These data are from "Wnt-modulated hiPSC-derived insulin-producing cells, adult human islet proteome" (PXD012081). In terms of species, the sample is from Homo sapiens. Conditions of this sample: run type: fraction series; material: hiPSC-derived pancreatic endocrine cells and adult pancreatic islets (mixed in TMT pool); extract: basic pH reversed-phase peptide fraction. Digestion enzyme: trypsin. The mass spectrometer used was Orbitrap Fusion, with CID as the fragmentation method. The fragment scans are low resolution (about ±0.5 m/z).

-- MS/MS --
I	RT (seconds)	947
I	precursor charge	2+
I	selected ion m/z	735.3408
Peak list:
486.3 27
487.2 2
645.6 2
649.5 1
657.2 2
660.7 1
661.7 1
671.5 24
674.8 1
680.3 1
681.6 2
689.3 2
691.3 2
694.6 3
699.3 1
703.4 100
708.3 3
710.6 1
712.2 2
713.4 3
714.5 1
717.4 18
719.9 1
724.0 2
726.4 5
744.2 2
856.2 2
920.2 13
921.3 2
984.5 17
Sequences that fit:
1. (+229.16)-C(+57.02)M(+15.99)QGM(+15.99)DPITR (0.60)
Fragment annotation:
486.3,y4
487.2,y4 isotope
726.4,precursor-H2O^2+
984.5,b6